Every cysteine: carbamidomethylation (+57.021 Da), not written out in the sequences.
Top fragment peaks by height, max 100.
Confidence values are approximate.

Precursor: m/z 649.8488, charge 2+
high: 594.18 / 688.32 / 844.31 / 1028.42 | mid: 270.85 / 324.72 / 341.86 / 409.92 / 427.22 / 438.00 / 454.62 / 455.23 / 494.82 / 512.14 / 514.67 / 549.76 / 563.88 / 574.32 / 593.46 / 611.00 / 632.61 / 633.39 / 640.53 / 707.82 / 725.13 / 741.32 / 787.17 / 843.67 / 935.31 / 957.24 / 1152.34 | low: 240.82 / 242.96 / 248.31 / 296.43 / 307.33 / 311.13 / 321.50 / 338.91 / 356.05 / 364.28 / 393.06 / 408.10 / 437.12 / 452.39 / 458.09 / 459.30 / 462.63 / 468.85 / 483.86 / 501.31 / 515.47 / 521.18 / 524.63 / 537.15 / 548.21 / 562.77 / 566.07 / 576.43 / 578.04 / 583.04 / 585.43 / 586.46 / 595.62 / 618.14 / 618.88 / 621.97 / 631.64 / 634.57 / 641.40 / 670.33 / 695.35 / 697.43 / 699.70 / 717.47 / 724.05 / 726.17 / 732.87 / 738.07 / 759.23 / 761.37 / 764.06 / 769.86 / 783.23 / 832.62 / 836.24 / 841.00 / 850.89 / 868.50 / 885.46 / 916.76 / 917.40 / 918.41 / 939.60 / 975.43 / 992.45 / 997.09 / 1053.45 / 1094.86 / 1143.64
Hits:
- GNVALGVNPLGCK, probability 0.99
Modified residues: only the fixed ones
Error: +1.4 ppm
Share of listed intensity explained: 62%
Cleavages seen: 9 of 12
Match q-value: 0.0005
Organism: Trichococcus patagoniensis
Observed mass: 1297.683 Da
What each peak is: [(574.32, "y5"), (688.32, "y6"), (787.17, "y7"), (844.31, "y8"), (957.24, "y9"), (1028.42, "y10"), (270.85, "b3"), (341.86, "b4"), (455.23, "b5"), (512.14, "b6"), (611.00, "b7"), (725.13, "b8"), (935.31, "b10"), (992.45, "b11"), (1152.34, "b12"), (437.12, "b5-H2O"), (438.00, "b5-NH3"), (594.18, "b7-NH3"), (918.41, "b10-NH3"), (427.22, "a5"), (640.53, "p-H2O^2"), (726.17, "b8 isotope")]

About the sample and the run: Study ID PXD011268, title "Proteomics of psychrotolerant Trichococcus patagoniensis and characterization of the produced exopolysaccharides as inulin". Derived from Trichococcus patagoniensis. The enzyme used for digestion was trypsin. The mass spectrometer used was LTQ Orbitrap, with CID as the fragmentation method. Low-resolution MS/MS; allow 0.5 m/z on fragment masses.